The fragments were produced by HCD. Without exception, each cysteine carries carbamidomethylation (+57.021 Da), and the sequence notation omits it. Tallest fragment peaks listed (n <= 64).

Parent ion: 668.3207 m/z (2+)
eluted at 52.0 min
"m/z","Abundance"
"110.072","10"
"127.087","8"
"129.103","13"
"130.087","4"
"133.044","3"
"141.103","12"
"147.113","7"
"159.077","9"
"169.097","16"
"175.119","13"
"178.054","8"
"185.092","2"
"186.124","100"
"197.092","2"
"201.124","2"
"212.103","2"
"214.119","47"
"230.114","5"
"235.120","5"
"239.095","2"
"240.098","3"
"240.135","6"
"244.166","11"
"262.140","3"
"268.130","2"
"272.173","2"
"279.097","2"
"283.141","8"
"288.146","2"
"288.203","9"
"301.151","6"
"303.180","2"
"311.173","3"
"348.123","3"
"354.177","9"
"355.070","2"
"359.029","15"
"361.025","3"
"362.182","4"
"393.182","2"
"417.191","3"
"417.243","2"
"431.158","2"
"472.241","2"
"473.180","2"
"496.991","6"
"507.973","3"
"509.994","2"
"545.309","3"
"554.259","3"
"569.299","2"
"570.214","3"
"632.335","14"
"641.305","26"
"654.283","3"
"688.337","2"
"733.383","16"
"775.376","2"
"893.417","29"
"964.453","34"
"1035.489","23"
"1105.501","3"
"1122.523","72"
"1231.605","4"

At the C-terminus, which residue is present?
Arginine, R.

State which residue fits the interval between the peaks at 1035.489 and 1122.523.
They sit 87.034 apart, and that matches serine (S) (residue mass 87.032).

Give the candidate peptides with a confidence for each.
NVSAACTSQELR (prob. 0.99)

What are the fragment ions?
m/z 186.124: a2
m/z 1122.523: y10
m/z 214.119: b2
m/z 964.453: y8
m/z 893.417: y7
m/z 1035.489: y9
m/z 733.383: y6
m/z 632.335: y5
m/z 175.119: y1
m/z 288.203: y2
m/z 354.177: b4-H2O
m/z 159.077: SA internal
m/z 283.141: b3-H2O
m/z 301.151: b3
m/z 230.114: SAA internal
m/z 545.309: y4
m/z 133.044: C(cam) immonium
m/z 1105.501: y10-NH3
m/z 197.092: b2-NH3
m/z 417.243: y3
m/z 212.103: SAA-H2O internal

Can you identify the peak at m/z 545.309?
The peak at m/z 545.309 is the ion y4, which here means the last 4 residues (QELR), charge 1+.

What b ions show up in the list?
b2 and b3.